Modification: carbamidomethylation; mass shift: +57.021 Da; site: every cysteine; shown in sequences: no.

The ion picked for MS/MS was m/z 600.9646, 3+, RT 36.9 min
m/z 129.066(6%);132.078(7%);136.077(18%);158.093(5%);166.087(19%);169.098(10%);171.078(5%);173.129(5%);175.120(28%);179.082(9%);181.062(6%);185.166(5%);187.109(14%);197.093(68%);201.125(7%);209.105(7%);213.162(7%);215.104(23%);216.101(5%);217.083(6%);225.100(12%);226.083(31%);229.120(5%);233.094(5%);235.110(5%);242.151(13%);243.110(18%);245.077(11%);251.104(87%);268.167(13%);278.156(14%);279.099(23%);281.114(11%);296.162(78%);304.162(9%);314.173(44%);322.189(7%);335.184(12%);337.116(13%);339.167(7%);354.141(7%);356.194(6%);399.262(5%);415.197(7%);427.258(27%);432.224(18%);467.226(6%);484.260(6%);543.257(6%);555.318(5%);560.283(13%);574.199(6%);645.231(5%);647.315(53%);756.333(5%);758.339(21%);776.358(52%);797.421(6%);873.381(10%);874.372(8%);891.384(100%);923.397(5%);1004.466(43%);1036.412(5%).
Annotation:
  891.384 y7
  296.162 b3-H2O
  197.093 b2-H2O
  647.315 y5
  776.358 y6
  314.173 b3
  1004.466 y8
  175.120 y1
  427.258 b4
  215.104 b2
  758.339 y6-H2O
  432.224 y3
  243.110 int. QN
  187.109 a2
  560.283 y4
  242.151 int. LQ
  245.077 int. DE
  873.381 y7-H2O
  304.162 y2
  201.125 int. TV
  213.162 int. VL
  415.197 y3-NH3
  797.421 b7
  543.257 y4-NH3
  356.194 int. LQN
  217.083 int. ES
  555.318 b5
  158.093 y1-NH3
  399.262 a4
  173.129 int. TV-CO
  185.166 int. VL-CO
  216.101 int. SQ
  229.120 int. LD
Plausible peptides:
- (ac)-ATVLQNQLDESQQER: highly likely, 90%
Modified residues: acetylation on the N-terminus; Formula: C73H121N23O30; Theoretical neutral mass: 1799.8650 Da; Bond coverage: 12 of 14; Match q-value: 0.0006; Protein: Calcium-binding and coiled-coil domain-containing protein 1 (CALCOCO1, Q9P1Z2); Organism: Homo sapiens; Observed mass: 1799.872 Da

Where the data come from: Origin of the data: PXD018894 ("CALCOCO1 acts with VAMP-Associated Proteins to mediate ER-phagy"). Sample organism: Homo sapiens. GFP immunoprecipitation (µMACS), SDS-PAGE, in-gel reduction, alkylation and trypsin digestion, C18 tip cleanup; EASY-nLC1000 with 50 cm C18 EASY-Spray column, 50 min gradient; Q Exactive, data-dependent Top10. Sample details: strain: Flp-In T-REx HEK293; material: cell lysate; genotype: stable expression of EGFP-CALCOCO1; treatment: bait: EGFP-CALCOCO1; extract: GFP immunoprecipitate. The protease used was trypsin. These are HCD spectra acquired on Q Exactive.